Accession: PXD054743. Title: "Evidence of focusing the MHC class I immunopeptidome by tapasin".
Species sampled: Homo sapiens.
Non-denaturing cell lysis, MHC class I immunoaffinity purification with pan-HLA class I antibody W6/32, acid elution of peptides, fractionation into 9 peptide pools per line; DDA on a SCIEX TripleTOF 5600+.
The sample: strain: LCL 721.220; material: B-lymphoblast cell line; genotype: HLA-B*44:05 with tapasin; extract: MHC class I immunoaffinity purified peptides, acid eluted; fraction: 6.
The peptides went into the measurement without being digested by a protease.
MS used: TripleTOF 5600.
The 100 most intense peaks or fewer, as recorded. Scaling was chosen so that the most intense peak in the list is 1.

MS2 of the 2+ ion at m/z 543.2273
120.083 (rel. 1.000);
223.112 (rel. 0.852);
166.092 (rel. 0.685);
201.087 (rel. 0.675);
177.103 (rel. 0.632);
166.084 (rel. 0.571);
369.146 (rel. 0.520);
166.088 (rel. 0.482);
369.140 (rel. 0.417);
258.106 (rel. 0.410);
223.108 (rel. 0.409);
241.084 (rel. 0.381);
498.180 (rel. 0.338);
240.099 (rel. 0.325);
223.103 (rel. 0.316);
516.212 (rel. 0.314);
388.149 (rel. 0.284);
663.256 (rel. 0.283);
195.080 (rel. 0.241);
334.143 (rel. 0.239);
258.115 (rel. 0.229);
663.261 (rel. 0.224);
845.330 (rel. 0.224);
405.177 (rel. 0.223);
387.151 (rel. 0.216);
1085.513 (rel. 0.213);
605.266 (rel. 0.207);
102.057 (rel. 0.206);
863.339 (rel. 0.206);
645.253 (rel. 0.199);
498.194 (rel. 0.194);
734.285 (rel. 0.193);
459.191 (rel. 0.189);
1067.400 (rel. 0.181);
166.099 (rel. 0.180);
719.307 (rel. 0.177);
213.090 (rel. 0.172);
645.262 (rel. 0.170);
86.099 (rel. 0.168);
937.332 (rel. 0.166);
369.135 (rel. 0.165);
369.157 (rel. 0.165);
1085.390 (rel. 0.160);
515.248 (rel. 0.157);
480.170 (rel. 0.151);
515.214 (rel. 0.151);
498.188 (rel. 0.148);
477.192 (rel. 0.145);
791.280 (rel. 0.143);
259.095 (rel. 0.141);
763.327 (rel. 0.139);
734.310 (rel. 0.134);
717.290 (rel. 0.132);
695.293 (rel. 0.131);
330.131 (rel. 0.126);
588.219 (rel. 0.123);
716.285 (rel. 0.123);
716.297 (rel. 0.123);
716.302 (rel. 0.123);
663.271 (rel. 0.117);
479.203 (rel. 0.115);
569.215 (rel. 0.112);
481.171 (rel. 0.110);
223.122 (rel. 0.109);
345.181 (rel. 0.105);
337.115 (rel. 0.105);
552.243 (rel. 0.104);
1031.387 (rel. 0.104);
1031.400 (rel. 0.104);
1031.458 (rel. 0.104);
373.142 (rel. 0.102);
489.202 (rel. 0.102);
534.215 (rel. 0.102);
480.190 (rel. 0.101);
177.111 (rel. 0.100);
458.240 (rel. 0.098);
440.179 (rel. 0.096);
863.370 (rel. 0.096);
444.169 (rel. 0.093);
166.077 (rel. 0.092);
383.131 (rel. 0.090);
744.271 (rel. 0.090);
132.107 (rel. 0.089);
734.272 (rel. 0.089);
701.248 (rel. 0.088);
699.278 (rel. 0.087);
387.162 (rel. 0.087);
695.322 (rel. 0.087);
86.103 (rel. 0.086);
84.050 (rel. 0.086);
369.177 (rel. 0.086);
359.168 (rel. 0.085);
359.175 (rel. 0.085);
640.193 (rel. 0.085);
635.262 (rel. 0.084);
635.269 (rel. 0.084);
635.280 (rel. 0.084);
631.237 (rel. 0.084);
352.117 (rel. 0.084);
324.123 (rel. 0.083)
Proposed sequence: EEQEFAEGF, almost certain
Monoisotopic mass: 1084.4349 Da
Explained intensity: 27%
Backbone bonds with an ion: 6 of 8
Source protein: Transcription factor JunD (JUND, P17535)
Position in protein: 132-140
Protein's organism: Homo sapiens
Measured neutral mass: 1084.440 Da
Order not shown by the fragments: E4-F5
Explained peaks:
166.088: y(1)
223.108: y(2)
259.095: b(2)
387.151: b(3)
663.261: b(5)
734.310: b(6)
863.339: b(7)
334.143: y(3)-H2O
405.177: y(4)-H2O
552.243: y(5)-H2O
241.084: b(2)-H2O
369.140: b(3)-H2O
498.180: b(4)-H2O
645.253: b(5)-H2O
716.285: b(6)-H2O
845.330: b(7)-H2O
102.057: a(1)
635.269: a(5)
534.215: parent-H2O 2+
120.083: imm. F